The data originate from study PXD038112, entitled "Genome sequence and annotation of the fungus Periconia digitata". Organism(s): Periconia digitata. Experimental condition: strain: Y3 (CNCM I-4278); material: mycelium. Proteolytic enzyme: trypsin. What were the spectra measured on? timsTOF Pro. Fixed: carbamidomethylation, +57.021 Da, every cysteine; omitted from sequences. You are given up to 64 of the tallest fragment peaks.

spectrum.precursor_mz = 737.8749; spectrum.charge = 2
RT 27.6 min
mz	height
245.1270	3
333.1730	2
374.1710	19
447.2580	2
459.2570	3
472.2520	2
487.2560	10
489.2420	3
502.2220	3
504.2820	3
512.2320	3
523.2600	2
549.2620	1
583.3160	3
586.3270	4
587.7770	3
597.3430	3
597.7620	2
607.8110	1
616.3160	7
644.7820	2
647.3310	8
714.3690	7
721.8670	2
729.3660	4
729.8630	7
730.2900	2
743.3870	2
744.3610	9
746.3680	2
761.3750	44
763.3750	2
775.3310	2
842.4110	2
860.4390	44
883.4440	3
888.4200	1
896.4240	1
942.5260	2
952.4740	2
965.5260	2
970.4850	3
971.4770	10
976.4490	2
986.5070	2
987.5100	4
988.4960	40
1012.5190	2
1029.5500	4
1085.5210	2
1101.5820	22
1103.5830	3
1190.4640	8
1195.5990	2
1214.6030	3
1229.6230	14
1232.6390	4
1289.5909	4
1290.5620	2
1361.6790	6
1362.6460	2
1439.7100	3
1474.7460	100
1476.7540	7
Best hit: LMEIQVNGGSIADK
Confidence in the match: 99%
Modified residues: none | Theoretical neutral mass: 1473.7497 Da | Share of listed intensity explained: 70% | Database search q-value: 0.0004 | Precursor neutral mass: 1473.735 Da | Specificity: one end was not made by the enzyme | Order not fixed by the main ion series: G8-I11, A12-K14
Interpreted peaks: b2 at 245.1270, y3 at 333.1730, b3 at 374.1710, a4 at 459.2570, b4 at 487.2560, y7 at 647.3310, b6 at 714.3690, parent-NH3++ at 729.3660, parent-NH3++ M+1 at 729.8630, y8 at 761.3750, y9 at 860.4390, y10-H2O at 970.4850, y10-NH3 at 971.4770, y10 at 988.4960, y11 at 1101.5820, b12-H2O at 1195.5990, y13 at 1361.6790, parent at 1474.7460